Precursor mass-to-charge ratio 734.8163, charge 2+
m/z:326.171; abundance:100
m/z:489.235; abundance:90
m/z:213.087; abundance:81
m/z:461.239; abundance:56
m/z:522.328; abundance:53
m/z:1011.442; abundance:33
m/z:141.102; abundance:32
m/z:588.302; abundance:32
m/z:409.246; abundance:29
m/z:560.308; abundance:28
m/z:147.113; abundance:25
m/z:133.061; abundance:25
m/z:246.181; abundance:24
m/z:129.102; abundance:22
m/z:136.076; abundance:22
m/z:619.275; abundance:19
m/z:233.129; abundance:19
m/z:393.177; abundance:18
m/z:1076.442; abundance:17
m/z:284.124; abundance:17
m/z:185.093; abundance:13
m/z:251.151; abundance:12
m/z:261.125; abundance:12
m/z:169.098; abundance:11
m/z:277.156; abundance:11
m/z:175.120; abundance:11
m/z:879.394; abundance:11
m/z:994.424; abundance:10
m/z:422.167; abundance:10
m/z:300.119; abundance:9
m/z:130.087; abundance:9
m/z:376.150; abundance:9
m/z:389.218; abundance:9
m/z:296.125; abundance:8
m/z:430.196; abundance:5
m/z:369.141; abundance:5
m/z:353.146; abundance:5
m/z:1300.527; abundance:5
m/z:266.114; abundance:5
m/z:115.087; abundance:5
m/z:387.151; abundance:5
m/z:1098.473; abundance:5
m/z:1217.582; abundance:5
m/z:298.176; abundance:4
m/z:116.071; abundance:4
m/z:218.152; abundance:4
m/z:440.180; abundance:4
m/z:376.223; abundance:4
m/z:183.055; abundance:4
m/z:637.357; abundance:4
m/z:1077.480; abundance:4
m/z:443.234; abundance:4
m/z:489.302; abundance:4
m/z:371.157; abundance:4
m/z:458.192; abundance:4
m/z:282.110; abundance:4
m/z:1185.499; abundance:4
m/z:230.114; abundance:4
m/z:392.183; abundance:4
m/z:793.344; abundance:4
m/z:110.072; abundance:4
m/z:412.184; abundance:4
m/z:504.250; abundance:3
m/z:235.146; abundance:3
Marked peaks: [(133.061, "y1"), (136.076, "immonium Y"), (141.102, "a2"), (169.098, "b2"), (266.114, "b3-H2O"), (282.110, "internal PDS-H2O"), (284.124, "b3"), (296.125, "y2"), (300.119, "internal PDS"), (353.146, "b4-H2O"), (371.157, "b4"), (376.150, "y3-NH3"), (387.151, "internal PDSS"), (389.218, "internal PYK"), (393.177, "y3"), (430.196, "a5"), (440.180, "b5-H2O"), (458.192, "b5"), (504.250, "internal PYKD"), (619.275, "internal PYKDD"), (994.424, "y8-NH3"), (1011.442, "y8"), (1076.442, "b10"), (1098.473, "y9"), (1185.499, "y10"), (1300.527, "y11")]
Top hit: APDSSPYKDDPYN (prob. 0.99)
Mods: none
Calculated mass: 1467.6154 Da
Precursor mass error: +1.8 ppm
Matched intensity: 29%
Bond coverage: 7 of 12
Source protein: non-specific serine/threonine protein kinase (MXAN_6043, Q1CZJ5)
Protein positions: 533-545
Protein's organism: Myxococcus xanthus
Observed mass: 1467.618 Da
Order not fixed by the main ion series: A1-P2, P6-D10

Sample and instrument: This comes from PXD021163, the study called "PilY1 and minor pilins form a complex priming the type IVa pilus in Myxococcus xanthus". Sample origin: Myxococcus xanthus DK 1622. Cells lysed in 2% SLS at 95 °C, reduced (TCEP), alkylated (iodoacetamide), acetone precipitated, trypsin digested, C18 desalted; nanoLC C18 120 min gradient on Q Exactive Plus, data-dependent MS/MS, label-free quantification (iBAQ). The sample: strain: DK1622 derivative. The proteins had been digested by trypsin.